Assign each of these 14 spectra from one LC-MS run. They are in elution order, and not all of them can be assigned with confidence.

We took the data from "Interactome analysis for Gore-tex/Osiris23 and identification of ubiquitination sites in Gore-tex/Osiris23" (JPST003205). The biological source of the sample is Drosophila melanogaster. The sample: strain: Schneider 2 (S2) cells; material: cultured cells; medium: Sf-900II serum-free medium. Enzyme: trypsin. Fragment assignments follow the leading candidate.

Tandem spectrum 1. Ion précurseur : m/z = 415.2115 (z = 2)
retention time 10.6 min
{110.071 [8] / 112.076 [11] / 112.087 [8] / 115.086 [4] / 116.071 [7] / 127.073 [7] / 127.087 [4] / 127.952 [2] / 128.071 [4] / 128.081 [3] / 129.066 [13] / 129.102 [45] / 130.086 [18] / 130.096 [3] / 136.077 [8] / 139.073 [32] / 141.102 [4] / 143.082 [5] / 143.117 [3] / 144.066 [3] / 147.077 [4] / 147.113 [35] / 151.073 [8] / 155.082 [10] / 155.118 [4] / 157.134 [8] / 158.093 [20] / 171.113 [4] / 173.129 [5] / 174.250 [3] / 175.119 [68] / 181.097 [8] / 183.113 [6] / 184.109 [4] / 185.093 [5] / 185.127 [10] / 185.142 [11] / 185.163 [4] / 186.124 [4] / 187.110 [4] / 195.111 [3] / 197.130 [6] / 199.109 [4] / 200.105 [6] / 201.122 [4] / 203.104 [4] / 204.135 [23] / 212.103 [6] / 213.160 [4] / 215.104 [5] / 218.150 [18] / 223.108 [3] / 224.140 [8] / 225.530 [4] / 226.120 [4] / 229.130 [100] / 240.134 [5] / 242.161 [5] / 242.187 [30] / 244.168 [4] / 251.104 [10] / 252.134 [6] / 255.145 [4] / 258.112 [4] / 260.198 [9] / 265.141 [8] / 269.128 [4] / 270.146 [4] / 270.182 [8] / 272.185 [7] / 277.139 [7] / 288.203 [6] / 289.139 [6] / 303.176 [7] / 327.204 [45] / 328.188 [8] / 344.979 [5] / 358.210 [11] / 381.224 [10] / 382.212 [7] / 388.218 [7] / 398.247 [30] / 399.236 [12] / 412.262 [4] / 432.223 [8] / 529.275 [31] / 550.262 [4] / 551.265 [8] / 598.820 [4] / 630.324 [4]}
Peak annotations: 129.102 (y1-18), 147.113 (y1), 529.275 (y5), 204.135 (y2), 130.086 (y1-17), 265.141 (y5^2), 110.071 (imm(H)), 200.105 (b2), 630.324 (y6), 186.124 (y2-18), 187.110 (y2-17)
Proposed peptide: QATTHSGK - 45%; else another sequence or form - 55%

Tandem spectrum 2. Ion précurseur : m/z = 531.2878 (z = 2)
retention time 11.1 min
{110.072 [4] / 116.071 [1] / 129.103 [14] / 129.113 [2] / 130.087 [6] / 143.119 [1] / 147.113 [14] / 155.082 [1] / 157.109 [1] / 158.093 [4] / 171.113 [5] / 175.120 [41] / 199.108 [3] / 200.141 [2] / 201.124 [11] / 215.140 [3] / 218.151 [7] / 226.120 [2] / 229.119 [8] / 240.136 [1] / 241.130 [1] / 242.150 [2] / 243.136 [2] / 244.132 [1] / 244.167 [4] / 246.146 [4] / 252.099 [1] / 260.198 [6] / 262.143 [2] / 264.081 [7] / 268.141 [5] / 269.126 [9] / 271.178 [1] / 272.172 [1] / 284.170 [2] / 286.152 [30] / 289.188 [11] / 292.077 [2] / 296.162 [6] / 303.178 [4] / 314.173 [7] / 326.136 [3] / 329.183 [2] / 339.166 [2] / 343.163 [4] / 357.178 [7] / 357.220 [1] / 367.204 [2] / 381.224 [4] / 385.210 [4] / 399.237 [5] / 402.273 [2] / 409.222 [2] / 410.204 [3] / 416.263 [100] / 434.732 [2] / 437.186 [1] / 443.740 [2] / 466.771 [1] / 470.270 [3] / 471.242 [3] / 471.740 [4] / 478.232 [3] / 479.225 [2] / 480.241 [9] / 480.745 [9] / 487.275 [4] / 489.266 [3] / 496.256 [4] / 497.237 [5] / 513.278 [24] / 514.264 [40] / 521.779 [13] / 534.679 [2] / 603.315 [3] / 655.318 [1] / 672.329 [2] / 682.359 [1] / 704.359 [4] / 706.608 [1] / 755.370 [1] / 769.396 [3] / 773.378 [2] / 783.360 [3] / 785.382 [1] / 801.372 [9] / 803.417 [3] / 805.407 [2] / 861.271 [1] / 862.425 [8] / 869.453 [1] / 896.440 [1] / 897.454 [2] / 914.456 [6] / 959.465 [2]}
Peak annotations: none made
Proposed peptide: none found

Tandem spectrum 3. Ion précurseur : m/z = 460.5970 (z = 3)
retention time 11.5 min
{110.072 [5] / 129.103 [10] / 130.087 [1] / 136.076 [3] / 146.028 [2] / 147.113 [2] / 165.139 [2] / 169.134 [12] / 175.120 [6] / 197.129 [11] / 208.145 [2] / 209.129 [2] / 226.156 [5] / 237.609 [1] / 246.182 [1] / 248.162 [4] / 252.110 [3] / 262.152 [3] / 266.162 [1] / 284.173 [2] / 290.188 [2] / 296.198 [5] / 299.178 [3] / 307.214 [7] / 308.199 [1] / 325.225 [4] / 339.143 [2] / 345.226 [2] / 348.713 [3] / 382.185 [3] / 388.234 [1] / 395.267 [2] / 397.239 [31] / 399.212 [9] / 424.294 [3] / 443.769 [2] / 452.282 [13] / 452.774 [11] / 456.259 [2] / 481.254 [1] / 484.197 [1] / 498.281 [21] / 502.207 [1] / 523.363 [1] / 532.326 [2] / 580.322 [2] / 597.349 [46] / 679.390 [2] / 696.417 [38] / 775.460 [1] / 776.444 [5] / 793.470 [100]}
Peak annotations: none made
Proposed peptide: unknown
Seems to contain ions of: KPVVVHSR (2+, m/z 461.29): 175.120 (y1), 226.156 (b2), 262.152 (y2), 325.225 (b3), 399.212 (y3), 424.294 (b4), 498.281 (y4), 523.363 (b5), 597.349 (y5), 696.417 (y6), 793.470 (y7)

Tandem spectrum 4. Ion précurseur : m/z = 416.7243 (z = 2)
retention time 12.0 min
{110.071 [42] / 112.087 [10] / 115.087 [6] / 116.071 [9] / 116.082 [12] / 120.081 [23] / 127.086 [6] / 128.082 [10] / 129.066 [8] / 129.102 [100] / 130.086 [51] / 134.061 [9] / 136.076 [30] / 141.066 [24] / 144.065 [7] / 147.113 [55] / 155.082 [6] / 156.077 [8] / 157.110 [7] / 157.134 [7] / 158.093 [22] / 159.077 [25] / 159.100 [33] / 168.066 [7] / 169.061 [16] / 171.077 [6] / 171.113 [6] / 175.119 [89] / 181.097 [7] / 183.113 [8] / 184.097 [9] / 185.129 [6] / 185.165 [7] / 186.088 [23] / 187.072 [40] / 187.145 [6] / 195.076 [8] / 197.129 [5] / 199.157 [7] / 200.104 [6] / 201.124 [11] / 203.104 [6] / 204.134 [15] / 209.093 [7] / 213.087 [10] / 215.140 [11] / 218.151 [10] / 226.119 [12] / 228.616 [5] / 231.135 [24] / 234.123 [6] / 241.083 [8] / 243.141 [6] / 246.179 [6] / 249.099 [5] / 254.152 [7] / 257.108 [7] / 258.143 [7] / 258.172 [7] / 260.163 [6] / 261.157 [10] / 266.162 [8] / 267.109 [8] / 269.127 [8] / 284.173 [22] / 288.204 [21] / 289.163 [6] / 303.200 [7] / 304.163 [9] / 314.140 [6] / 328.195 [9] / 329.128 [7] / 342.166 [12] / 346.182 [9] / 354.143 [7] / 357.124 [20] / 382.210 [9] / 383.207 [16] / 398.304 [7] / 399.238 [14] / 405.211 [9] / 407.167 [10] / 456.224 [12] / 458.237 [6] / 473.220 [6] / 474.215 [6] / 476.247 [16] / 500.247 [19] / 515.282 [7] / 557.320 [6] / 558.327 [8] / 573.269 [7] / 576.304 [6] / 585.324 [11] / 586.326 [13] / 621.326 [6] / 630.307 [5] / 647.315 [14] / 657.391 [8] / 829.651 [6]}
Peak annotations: none made
Proposed peptide: no confident match

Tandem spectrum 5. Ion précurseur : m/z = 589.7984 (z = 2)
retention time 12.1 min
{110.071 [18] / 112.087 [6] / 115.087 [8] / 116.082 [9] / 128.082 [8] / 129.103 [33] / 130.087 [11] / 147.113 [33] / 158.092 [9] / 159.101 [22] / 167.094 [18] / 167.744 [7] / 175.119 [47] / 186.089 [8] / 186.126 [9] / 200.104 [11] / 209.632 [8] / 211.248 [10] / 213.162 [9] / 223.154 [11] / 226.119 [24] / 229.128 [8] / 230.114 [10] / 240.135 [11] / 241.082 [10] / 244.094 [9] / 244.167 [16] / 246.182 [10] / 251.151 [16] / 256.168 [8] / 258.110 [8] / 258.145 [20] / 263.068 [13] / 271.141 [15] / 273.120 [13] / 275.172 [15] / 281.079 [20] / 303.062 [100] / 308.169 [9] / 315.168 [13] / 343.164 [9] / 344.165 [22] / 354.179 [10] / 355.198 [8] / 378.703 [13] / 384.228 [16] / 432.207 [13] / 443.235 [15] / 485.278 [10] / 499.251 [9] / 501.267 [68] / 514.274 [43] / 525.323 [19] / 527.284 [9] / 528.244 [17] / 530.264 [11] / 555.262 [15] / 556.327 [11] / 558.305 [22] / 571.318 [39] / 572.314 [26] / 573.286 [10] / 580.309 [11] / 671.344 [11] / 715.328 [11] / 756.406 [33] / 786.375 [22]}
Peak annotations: none made
Proposed peptide: unknown

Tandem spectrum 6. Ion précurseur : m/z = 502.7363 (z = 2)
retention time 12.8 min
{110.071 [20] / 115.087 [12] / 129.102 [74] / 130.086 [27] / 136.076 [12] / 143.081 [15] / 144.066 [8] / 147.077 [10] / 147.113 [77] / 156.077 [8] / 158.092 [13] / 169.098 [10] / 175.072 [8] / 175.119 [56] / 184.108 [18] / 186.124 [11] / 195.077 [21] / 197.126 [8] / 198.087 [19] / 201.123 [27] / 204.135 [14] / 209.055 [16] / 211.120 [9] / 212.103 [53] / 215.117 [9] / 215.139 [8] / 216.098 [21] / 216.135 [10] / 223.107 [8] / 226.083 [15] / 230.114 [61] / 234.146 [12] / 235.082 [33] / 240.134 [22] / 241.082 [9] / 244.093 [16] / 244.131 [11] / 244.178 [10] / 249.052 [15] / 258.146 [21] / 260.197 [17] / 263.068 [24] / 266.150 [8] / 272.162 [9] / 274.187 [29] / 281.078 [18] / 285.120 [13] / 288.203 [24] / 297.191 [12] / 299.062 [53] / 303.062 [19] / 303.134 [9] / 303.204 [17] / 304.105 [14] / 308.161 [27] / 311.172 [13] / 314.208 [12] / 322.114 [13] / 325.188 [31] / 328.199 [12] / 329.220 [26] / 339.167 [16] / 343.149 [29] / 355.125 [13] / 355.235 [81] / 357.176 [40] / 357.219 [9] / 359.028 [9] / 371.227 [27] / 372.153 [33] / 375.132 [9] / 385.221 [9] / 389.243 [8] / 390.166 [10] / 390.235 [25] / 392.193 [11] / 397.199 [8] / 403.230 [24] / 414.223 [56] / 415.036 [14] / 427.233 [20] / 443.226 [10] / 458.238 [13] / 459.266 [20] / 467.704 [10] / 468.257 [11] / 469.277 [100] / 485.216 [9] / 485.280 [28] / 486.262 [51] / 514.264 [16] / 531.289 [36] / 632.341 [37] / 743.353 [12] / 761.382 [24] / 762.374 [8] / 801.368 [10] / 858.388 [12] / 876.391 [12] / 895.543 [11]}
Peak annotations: 175.119 (y1), 632.341 (y5), 531.289 (y4), 274.187 (y2), 308.161 (y5-17^2), 761.382 (y6), 403.230 (y3), 216.098 (a2), 514.264 (y4-17), 244.093 (b2), 226.083 (b2-18), 158.092 (y1-17), 355.125 (b3-18), 858.388 (y7-17), 385.221 (y3-18), 266.150 (y4^2)
Proposed peptide: ENETQEVR - 95%

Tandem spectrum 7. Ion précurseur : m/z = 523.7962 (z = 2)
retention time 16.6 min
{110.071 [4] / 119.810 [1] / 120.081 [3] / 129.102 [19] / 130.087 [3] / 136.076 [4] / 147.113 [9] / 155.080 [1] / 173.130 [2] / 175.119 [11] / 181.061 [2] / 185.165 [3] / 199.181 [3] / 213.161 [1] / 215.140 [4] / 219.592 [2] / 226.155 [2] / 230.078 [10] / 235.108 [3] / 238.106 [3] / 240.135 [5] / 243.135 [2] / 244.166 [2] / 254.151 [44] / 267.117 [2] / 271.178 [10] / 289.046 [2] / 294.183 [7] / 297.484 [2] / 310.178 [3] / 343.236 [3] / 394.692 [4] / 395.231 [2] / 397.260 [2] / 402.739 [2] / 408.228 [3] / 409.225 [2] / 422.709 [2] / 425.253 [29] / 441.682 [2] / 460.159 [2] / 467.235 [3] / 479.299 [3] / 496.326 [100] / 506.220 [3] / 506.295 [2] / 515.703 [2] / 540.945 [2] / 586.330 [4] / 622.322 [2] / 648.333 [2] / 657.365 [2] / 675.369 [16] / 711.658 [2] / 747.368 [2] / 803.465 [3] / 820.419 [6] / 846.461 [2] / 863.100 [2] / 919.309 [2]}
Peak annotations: none made
Proposed peptide: no reliable match

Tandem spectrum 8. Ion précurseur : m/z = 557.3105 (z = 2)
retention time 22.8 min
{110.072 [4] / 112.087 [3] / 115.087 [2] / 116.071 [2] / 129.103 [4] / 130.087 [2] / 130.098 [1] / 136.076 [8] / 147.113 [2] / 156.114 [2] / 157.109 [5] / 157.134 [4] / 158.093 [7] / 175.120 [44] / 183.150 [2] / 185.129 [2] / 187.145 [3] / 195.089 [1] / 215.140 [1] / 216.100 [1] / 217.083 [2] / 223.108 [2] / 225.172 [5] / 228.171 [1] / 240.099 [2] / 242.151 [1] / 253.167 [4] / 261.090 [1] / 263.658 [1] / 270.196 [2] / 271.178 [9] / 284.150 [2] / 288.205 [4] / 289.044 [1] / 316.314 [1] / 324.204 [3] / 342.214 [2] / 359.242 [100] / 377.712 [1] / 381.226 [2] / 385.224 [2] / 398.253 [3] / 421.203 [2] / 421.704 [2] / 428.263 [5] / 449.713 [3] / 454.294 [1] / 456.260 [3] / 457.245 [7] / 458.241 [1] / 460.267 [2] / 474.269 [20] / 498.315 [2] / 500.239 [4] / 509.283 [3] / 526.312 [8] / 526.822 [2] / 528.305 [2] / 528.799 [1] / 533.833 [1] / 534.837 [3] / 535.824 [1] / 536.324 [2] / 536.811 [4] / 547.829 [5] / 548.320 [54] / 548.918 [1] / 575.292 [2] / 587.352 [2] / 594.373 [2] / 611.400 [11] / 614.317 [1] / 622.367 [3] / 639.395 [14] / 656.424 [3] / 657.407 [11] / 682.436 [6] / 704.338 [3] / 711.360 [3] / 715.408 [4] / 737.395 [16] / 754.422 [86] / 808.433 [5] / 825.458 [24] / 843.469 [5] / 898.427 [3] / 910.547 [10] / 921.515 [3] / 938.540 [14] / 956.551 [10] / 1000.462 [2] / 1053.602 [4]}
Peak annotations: none made
Proposed peptide: none found

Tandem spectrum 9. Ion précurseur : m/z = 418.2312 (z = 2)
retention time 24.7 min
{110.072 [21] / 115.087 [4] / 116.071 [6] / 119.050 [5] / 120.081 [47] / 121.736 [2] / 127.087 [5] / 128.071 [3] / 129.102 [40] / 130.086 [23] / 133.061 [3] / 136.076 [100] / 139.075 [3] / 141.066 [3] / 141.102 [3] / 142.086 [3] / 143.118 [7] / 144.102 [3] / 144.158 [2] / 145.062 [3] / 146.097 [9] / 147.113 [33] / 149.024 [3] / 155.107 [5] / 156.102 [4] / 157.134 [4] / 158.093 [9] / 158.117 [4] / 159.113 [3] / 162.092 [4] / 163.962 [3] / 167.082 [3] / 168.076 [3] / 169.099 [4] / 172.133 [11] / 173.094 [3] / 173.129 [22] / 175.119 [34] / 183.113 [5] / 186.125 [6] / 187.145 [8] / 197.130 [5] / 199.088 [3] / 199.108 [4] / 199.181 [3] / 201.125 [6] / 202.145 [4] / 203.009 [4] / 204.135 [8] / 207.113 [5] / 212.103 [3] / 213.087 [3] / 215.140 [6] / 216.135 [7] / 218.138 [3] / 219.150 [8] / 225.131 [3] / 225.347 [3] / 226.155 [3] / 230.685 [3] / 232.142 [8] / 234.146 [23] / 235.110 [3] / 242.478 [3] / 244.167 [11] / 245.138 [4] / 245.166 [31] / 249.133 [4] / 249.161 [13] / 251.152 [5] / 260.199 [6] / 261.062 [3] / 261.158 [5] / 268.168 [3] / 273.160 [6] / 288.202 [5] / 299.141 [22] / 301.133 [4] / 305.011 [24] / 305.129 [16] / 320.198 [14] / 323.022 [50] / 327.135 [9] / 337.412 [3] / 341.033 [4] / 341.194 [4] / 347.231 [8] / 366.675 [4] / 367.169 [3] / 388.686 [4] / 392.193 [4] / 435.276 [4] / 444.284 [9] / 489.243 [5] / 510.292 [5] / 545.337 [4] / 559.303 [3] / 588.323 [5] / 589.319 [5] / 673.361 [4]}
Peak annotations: 136.076 (imm(Y)), 129.102 (y1-18), 147.113 (y1), 130.086 (y1-17), 249.161 (a2), 444.284 (y4), 347.231 (y3), 260.199 (y2), 489.243 (b4), 559.303 (y5)
Proposed peptide: LYDPSLK - 70%; else another sequence or form - 30%

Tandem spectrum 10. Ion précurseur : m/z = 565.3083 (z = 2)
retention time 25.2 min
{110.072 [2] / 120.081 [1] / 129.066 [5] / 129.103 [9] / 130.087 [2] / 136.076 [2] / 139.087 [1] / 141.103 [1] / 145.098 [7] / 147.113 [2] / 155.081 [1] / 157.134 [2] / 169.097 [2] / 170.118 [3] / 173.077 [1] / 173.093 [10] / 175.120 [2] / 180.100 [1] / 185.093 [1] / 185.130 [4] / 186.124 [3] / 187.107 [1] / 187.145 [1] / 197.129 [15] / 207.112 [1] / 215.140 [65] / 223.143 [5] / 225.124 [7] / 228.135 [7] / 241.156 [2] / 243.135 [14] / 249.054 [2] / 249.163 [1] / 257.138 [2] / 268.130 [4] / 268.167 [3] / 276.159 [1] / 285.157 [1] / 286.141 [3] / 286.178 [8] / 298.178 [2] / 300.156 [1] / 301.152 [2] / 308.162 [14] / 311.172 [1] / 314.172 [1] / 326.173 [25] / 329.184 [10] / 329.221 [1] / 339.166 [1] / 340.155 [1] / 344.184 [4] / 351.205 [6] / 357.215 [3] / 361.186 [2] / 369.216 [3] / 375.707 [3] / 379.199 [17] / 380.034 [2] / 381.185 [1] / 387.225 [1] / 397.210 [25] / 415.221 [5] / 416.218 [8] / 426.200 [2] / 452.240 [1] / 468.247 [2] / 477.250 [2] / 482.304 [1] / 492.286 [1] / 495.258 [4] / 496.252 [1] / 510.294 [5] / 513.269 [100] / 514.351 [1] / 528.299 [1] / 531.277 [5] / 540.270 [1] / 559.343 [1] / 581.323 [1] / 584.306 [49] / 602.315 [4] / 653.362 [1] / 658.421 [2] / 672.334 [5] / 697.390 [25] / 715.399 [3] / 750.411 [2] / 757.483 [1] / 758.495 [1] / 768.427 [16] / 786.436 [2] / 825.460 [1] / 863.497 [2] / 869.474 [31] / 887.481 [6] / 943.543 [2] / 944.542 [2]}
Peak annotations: none made
Proposed peptide: not identified

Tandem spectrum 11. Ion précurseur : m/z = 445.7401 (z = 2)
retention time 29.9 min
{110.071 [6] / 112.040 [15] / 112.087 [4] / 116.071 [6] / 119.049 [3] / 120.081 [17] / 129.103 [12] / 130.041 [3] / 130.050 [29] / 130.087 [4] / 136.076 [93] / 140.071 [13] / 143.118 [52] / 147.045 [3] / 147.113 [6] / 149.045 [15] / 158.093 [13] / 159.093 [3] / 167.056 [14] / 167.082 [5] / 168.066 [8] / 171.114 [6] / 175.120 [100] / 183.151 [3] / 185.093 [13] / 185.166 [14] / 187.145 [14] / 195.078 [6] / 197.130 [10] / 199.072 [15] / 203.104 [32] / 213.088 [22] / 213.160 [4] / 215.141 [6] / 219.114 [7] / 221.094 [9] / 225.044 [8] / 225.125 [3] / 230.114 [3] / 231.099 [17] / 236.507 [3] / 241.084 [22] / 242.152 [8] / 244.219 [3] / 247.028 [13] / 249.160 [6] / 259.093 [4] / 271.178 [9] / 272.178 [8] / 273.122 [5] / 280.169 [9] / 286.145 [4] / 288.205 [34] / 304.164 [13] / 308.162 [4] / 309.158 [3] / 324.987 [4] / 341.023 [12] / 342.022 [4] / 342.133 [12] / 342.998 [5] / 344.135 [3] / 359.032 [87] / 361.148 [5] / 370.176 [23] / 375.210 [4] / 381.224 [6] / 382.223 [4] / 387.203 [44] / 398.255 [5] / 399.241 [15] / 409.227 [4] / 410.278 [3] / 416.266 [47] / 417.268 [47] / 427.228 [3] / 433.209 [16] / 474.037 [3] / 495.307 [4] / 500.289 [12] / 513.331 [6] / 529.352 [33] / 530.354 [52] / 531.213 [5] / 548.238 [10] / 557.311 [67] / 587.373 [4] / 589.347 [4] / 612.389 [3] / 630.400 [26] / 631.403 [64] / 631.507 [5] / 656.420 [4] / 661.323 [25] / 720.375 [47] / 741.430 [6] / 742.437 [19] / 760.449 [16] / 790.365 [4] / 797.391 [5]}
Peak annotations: none made
Proposed peptide: not identified

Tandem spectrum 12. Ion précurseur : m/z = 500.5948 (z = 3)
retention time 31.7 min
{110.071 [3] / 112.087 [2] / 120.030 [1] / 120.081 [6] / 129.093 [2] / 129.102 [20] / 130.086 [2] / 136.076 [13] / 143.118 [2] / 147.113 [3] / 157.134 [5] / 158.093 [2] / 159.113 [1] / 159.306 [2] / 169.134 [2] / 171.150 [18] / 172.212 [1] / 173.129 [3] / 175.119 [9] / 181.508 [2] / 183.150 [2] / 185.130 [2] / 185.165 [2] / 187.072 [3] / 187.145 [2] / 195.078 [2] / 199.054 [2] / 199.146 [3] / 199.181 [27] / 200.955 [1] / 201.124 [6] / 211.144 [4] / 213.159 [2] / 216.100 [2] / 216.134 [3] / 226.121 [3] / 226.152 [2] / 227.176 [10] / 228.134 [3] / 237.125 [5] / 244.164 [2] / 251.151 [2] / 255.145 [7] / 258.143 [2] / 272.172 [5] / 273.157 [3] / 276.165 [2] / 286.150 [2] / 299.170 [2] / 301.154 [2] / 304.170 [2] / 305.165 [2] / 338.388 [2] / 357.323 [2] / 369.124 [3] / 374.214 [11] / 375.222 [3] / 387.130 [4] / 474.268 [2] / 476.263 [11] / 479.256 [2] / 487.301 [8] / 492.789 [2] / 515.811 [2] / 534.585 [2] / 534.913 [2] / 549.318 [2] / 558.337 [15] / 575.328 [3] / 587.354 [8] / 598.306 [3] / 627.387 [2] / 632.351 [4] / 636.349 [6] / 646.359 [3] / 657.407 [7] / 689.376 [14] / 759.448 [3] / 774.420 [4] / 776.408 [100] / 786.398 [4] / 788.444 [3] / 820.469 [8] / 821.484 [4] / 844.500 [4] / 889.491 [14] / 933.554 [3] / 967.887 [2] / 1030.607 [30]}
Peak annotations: none made
Proposed peptide: no confident match
Seems to contain ions of: VVGSKPLYVALAQR (3+, m/z 500.97): 175.119 (y1), 199.146 (b2), 374.214 (y3), 487.301 (y4), 558.337 (y5), 657.407 (y6), 820.469 (y7), 933.554 (y8), 1030.607 (y9)

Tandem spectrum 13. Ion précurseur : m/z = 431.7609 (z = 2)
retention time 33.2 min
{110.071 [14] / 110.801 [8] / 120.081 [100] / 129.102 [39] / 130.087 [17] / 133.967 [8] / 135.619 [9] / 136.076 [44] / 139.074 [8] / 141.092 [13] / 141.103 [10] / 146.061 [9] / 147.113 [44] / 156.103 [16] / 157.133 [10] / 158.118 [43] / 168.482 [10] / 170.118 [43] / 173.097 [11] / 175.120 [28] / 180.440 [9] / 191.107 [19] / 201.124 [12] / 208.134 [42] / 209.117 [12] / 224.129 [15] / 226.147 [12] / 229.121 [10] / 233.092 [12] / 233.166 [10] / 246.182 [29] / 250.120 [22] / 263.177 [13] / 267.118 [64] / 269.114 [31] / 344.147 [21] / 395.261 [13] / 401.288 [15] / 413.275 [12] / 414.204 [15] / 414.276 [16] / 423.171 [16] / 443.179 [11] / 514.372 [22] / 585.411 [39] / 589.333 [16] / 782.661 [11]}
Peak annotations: none made
Proposed peptide: no peptide assigned

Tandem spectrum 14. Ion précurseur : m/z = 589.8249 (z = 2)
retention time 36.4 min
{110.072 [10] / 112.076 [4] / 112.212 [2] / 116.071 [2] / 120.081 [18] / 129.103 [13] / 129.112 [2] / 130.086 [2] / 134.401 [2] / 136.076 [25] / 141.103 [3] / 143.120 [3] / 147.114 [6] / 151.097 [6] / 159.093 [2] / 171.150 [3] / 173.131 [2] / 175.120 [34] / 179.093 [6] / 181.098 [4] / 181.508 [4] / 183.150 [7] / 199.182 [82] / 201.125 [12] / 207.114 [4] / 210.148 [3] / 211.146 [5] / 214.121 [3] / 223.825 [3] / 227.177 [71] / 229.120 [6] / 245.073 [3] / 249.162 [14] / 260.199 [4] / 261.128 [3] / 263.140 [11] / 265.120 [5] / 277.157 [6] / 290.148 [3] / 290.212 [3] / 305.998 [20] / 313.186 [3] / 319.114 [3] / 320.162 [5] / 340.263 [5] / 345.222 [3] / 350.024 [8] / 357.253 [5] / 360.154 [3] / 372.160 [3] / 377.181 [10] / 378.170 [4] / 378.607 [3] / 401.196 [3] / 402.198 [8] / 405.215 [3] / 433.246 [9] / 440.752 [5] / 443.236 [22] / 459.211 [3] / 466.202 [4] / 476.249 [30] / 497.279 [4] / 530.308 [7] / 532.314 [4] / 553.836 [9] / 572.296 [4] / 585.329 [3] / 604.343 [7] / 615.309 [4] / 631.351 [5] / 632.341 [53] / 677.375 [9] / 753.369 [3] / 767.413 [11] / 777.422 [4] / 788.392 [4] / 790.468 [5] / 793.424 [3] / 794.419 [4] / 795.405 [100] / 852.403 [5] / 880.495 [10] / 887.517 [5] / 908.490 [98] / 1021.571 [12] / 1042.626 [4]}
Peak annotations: none made
Proposed peptide: no confident match